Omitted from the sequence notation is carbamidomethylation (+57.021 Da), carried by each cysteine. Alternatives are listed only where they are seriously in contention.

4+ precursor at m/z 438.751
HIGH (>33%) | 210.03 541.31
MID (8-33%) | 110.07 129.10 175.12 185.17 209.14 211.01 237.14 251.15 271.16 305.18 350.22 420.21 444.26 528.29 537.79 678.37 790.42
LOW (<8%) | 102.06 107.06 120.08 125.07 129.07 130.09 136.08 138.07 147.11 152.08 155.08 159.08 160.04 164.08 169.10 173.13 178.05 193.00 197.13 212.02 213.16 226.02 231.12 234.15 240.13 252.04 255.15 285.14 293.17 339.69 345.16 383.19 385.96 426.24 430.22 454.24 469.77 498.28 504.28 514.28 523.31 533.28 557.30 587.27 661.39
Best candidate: VLHVTKHFEKIDASK - high, 99%
Modified residues: none
Chemical formula: C80H130N22O22
Calculated mass: 1750.9730 Da
Matched intensity: 31%
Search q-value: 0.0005
Protein match: Acyl carrier protein (CHLRE_16g673109v5, Q6UKY4)
Position in protein: 56-70
Organism: Chlamydomonas reinhardtii
Measured neutral mass: 1750.975 Da
Order not fixed by the main ion series: V1-L2, V4-K6, H7-F8
What each peak is: y1 +K at 147.11, y2 +S at 234.15, y3 +A at 305.18, y4 +D at 420.21, y5 +I at 533.28, y6 +K at 661.39, y7 +E at 790.42, y9^2 +HF at 537.79, b2 +VL at 213.16, b3 +H at 350.22, y1-H2O at 129.10, y1-NH3 at 130.09, a2 at 185.17, internal TKHF at 514.28, Imm-E at 102.06, Imm-H at 110.07, Imm-F at 120.08

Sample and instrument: Sampled organism(s): Chlamydomonas reinhardtii. Sample conditions: material: isolated lipid droplets; treatment: nitrogen starvation; genotype: wild type. Digestion protease: trypsin. Analysis was carried out on Q Exactive HF.